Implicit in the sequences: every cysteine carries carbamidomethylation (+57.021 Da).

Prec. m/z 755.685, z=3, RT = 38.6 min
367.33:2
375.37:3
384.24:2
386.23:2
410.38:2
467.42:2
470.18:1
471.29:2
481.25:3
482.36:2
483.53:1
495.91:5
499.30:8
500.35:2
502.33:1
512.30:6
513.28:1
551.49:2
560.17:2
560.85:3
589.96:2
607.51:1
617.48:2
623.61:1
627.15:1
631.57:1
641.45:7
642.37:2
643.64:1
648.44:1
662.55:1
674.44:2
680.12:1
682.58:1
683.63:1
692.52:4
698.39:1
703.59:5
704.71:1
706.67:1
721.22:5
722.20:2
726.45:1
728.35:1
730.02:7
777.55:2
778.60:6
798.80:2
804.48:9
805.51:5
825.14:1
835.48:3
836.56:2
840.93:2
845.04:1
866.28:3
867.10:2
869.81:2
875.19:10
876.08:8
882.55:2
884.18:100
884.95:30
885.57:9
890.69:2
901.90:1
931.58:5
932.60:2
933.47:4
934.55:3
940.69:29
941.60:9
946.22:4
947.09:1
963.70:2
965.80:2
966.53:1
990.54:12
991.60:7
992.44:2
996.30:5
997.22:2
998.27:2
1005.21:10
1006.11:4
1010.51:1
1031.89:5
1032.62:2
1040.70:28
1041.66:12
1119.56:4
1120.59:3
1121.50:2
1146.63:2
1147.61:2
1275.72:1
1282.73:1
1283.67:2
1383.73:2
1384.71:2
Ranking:
1. GKAELPNGDTYEGEYEHSLR (confident)
Mods: none
Calculated monoisotopic mass: 2264.0346 Da
Cleavages seen: 15 of 19
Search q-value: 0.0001
Source protein: Radial spoke head 1 homolog (RSPH1, A0A8V0Y3Q6)
Species: Gallus gallus
Precursor neutral mass: 2264.033 Da
Order not fixed by the main ion series: G1-K2, T10-Y11, S18-R20
Fragment assignments: 884.18: y15++ | 940.69: y16++ | 1040.70: y18++ | 990.54: y8+ | 875.19: y15-H2O++ | 1005.21: y17++ | 804.48: y6+ | 499.30: b5+ | 991.60: y8+ isotope | 641.45: y5+ | 512.30: y4+ | 778.60: y13++ | 931.58: y16-H2O++ | 495.91: y8++ | 805.51: y6+ isotope | 946.22: b17++ | 1119.56: y9+ | 933.47: y7+ | 835.48: y14++ | 1120.59: y9+ isotope | 481.25: b5-H2O+ | 934.55: y7+ isotope | 375.37: y3+ | 642.37: y5+ isotope | 882.55: b9+ | 384.24: b8++ | 500.35: b5+ isotope | 513.28: y4+ isotope

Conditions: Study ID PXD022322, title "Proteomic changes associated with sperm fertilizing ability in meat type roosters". Sample source (organism): Gallus gallus. Experimental condition: material: spermatozoa. The protein sample was treated with trypsin for digestion. Acquisition instrument: LTQ Orbitrap Velos. Fragment tolerance: 0.5 m/z.